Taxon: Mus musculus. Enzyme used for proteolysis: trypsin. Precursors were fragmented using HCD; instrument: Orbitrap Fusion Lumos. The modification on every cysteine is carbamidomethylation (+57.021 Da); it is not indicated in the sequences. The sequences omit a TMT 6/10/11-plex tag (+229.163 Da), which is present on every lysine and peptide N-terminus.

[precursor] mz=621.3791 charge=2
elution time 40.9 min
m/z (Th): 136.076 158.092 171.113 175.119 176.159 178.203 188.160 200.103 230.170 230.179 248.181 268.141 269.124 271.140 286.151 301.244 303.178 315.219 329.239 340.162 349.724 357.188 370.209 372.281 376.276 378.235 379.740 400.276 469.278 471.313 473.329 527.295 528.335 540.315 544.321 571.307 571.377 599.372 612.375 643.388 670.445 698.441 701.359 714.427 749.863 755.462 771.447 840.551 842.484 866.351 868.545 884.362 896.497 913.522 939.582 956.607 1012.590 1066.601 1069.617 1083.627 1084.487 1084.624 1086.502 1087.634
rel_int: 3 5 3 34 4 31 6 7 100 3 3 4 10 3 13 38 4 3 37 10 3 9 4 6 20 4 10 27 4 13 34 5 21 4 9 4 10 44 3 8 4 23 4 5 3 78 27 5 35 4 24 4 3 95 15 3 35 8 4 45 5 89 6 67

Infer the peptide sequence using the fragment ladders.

Precursor m/z 621.3791 at 2+ works out to 1240.744 Da neutral mass.

Take water plus a proton (19.018) as the start and read the y series from the C-terminus:
y1 175.119: +156.101 = R
y2 303.178: +128.059 = Q
y 544.321: +241.143 = a gap (could be L/I + Q, in either order)
y 643.388: +99.067 = V
y 714.427: +71.039 = A
y 771.447: +57.020 = G
y 842.484: +71.037 = A
y 913.522: +71.038 = A
Remainder from the last y ion to MH+: 328.23 = V with the terminal +229.16

b series read N-terminus first; origin at a proton (1.007):
b1 329.239: +328.232 = V with the terminal +229.16
b2 400.276: +71.037 = A
b3 471.313: +71.037 = A
b4 528.335: +57.022 = G
b5 599.372: +71.037 = A
b6 698.441: +99.069 = V
b7 755.462: +57.021 = G
b8 868.545: +113.083 = L/I
b9 939.582: +71.037 = A
The whole peptide (MH+ - H2O) lies 284.16 above the last b ion, matching a gap (could be Q + R, in either order)

Match = VAAGAVGLAQR, mass (calc.) = 1240.745 Da. These steps cannot tell L from I.

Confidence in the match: 0.99
Assignments: tag ion = 230.170, y10 = 913.522, b7 = 755.462, b5 = 599.372, a1 = 301.244, b1 = 329.239, y9 = 842.484, y1 = 175.119, b2 = 400.276, y8 = 771.447, b8 = 868.545, b6 = 698.441, b4 = 528.335, b9 = 939.582, b3 = 471.313, y2-NH3 = 286.151, a5 = 571.377, y5 = 544.321, y3-NH3 = 357.188, y6 = 643.388, int AQ = 200.103, a2 = 372.281, a8 = 840.551, y1-NH3 = 158.092, y7 = 714.427, y5-NH3 = 527.295, a6 = 670.445, y2 = 303.178, int GLAQ = 370.209, precursor-H2O++ = 612.375, int AV = 171.113, y10-NH3 = 896.497, int AAGA = 271.140